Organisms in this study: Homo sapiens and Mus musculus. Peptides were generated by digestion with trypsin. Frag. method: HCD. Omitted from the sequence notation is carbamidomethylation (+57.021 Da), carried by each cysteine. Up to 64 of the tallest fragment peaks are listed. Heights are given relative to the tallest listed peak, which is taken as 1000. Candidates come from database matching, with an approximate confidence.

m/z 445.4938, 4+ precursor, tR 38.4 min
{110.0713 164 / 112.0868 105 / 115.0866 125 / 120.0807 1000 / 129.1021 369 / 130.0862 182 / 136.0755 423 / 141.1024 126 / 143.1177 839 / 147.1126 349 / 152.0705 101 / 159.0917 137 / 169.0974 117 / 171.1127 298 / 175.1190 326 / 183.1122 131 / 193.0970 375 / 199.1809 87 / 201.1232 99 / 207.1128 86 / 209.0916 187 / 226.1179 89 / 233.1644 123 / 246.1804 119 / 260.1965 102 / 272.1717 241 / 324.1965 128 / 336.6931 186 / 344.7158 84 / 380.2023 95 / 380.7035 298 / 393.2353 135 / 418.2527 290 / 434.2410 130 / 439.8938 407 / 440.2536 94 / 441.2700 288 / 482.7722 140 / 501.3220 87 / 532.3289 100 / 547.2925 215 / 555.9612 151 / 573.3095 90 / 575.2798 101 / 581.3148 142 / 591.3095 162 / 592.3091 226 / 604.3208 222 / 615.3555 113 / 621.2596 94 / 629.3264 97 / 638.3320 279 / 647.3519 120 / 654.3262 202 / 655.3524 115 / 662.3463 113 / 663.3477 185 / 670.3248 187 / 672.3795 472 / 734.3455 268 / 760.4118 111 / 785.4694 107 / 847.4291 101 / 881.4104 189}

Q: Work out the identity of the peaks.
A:
175.1190,y1 +R
272.1717,y2 +P
615.3555,y5 +NTK
672.3795,y6 +G
336.6931,y6(2+)
785.4694,y7 +L
393.2353,y7(2+)
555.9612,y14(3+)
847.4291,b7
655.3524,y6-17
199.1809,a2
112.0868,immonium R-17
120.0807,immonium F
136.0755,immonium Y

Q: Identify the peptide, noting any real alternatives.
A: {"ILREYGDFLGNTKPR": 0.99}

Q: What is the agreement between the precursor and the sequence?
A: The expected m/z is 445.4942, making the error -0.8 ppm.

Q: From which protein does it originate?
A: Proton-coupled zinc antiporter SLC30A9, mitochondrial (Slc30a9, Q5IRJ6, Mus musculus), residues 210 to 224.